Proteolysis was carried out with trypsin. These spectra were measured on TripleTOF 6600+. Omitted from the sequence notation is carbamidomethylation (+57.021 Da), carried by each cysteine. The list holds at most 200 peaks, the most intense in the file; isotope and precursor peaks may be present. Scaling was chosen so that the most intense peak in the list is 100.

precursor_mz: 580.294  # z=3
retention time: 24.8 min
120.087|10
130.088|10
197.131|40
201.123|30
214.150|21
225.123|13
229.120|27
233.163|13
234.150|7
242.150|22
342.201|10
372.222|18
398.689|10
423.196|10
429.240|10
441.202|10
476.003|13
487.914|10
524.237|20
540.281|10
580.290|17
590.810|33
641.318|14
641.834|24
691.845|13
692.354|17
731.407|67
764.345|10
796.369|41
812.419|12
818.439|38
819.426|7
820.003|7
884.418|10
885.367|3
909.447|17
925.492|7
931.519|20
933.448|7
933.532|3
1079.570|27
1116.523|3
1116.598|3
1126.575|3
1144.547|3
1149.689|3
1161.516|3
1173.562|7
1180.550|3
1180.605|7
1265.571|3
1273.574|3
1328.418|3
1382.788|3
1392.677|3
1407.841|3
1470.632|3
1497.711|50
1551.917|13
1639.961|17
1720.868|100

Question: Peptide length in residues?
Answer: Peptide length = 15 residues.

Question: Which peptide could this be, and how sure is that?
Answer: QIDTTTGLIHDFYSK
Assignment confidence: high, 99%
Other contenders: nothing close

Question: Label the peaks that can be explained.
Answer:
234.150  y2 +SK
796.369  y6
398.689  y6(2+)
909.447  y7 +I
1079.570  y9 +GL
540.281  y9(2+)
1180.605  y10 +T
590.810  y10(2+)
641.318  y11(2+) +T
691.845  y12(2+) +T
1497.711  y13 +D
242.150  b2 +QI
130.088  y1-17
225.123  b2-17
441.202  b4-17
812.419  b8-18
925.492  b9-18

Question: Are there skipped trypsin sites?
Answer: Zero.

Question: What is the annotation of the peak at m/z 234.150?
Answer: The peak at m/z 234.150 belongs to y2, i.e. the last 2 residues (SK), charge 1+.

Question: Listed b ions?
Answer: b2.

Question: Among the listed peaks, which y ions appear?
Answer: y2, y6, y7, y9, y10, y11, y12 and y13.